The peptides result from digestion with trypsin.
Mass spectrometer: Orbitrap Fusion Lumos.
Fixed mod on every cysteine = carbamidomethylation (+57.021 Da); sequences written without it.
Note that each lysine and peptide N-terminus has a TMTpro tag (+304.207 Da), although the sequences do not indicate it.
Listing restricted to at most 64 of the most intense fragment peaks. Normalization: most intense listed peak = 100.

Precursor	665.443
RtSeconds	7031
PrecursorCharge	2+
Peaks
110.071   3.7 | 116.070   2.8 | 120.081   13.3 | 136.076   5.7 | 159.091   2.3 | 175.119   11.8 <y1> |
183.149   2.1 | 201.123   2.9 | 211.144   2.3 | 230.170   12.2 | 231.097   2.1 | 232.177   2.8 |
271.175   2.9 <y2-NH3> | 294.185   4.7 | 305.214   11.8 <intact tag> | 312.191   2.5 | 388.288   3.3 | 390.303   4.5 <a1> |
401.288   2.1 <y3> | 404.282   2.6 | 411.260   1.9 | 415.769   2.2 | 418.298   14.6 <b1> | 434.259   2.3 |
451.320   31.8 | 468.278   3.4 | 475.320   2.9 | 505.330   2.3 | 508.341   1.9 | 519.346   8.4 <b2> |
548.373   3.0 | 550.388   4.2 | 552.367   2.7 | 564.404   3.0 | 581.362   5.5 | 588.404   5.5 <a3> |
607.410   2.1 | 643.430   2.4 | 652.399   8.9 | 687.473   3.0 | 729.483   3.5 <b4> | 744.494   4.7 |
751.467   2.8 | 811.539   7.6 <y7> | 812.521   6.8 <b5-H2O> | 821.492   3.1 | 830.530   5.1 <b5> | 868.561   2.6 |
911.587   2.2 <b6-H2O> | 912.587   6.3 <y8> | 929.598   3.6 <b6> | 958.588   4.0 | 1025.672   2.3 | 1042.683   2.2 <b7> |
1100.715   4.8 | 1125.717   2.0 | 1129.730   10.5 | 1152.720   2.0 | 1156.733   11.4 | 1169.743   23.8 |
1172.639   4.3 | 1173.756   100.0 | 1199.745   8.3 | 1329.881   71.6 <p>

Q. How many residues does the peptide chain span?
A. Peptide length = 9 residues.

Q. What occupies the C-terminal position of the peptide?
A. Arginine, R.

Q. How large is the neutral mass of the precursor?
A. With 1.00728 as the proton mass, (m/z − 1.00728) × 2 = 1328.871 Da.

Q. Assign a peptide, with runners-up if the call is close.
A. LTPLTVLLR 0.99

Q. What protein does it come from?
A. Bromodomain-containing protein 1 (Brd1, G5E8P1), residues 564 to 572.